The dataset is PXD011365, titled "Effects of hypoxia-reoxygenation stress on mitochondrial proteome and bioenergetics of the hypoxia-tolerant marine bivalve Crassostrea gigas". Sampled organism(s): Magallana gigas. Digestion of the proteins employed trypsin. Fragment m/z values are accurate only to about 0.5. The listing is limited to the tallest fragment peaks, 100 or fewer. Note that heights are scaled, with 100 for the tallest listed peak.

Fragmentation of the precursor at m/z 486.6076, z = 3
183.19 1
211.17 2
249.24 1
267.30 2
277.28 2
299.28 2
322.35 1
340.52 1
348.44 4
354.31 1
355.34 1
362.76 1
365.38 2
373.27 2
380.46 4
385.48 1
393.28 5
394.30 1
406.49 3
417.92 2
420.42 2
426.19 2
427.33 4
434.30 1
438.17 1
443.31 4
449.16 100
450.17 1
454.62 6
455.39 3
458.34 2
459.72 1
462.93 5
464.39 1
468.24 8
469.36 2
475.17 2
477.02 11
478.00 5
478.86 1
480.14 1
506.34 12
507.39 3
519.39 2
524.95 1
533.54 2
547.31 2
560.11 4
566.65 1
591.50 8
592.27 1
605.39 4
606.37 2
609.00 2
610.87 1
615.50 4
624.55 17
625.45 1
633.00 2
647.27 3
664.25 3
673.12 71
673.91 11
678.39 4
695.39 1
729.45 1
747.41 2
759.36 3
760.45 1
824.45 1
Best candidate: IPEKQQEVIAFR, probability 0.99
Modifications: none | Chemical formula: C66H108N18O19 | Theoretical neutral mass: 1456.8038 Da | Mass error: -1.9 ppm | Backbone bonds with an ion: 6 of 11 | Residues whose order the peaks leave open: E3-K4, Q5-E7, A10-R12
Ion assignments: 449.16 y11^3, 673.12 y11^2, 624.55 y10^2, 506.34 y4, 477.02 b8^2, 468.24 b4, 393.28 y3, 605.39 y5, 427.33 b7^2, 507.39 y4 M+1, 533.54 b9^2, 606.37 y5 M+1, 469.36 b4 M+1, 394.30 y3 M+1